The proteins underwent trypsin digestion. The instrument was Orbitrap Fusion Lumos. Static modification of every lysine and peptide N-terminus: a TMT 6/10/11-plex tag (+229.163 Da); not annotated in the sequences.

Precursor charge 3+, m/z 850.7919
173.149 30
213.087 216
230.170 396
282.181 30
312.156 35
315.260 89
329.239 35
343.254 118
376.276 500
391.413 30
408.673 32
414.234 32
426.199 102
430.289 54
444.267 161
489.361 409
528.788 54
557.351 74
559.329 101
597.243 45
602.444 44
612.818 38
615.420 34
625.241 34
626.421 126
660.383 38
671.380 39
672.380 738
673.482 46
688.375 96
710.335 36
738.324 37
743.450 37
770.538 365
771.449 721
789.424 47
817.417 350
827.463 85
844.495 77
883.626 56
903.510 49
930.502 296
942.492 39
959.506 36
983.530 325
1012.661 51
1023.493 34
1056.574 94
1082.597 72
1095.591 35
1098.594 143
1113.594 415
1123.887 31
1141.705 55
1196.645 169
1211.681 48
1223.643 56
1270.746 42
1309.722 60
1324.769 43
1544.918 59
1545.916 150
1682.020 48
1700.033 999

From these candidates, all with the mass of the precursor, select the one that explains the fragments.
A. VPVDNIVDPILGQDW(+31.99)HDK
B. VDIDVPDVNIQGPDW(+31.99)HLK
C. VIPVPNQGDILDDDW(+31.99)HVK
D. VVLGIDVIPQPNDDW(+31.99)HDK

Answer: B (VDIDVPDVNIQGPDW(+31.99)HLK). Matches among the b and y ions: 2 for A, 16 for B, 2 for C and 2 for D.

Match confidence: probable, 90%
Matched peaks: internal-PD at 213.087 | whole tag at 230.170 | internal-DVP at 312.156 | b_1 at 329.239 | y_1 at 376.276 | y_4-NH3^2 at 414.234 | internal-PDVN at 426.199 | b_2 at 444.267 | y_2 at 489.361 | y_6^2 at 528.788 | b_3 at 557.351 | y_8-NH3^2 at 612.818 | y_3 at 626.421 | b_4 at 672.380 | a_5 at 743.450 | b_5 at 771.449 | y_4-NH3 at 827.463 | y_4 at 844.495 | y_5-NH3 at 942.492 | b_7 at 983.530 | y_6 at 1056.574 | b_8 at 1082.597 | y_7-H2O at 1095.591 | y_7 at 1113.594 | b_9 at 1196.645 | y_8-H2O at 1223.643 | b_10 at 1309.722